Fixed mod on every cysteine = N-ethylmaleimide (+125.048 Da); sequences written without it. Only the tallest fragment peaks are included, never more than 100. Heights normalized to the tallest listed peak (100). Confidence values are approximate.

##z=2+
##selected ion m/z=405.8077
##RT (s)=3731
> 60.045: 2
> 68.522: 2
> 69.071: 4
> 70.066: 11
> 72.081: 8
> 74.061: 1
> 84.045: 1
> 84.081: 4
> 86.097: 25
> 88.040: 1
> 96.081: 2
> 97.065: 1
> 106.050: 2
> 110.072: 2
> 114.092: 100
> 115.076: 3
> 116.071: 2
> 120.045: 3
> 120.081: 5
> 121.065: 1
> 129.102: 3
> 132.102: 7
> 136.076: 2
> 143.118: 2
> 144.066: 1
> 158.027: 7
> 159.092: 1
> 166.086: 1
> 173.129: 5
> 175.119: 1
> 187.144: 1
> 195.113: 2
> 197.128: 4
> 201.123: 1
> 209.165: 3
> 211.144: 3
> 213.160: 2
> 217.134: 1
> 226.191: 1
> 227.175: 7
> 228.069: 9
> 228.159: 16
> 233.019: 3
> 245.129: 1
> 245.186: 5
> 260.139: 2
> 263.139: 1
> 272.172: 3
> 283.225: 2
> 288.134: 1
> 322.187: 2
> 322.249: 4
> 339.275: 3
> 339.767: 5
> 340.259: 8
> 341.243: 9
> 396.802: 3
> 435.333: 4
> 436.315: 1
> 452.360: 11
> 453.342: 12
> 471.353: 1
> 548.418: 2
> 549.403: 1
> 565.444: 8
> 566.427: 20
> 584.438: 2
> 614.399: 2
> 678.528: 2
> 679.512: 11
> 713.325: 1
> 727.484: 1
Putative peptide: ILLLLLL, probability 15% / LLLLLLL, probability 15% / LLIILLL, probability 15% / LIILLLL, probability 15%
These differ only by I and L, which have the same mass.
Ions assigned for the leading candidate: 114.092 y1-H2O, 86.097 imm L/I, 566.427 b5, 453.342 b4, 679.512 b6, 340.259 b3, 132.102 y1, 227.175 b2, 245.186 y2, 322.249 b3-H2O, 435.333 b4-H2O, 209.165 b2-H2O, 396.802 parent-H2O++, 548.418 b5-H2O, 584.438 y5, 471.353 y4

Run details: The sample was prepared from Caenorhabditis elegans. Conditions of this sample: material: whole worms; genotype: wild type; time: day 5 of adulthood; extract: diGly (K-ε-GG) peptide enrichment; treatment: vector RNAi (control). The peptides result from digestion with trypsin. Spectra were recorded on Q Exactive HF using HCD fragmentation.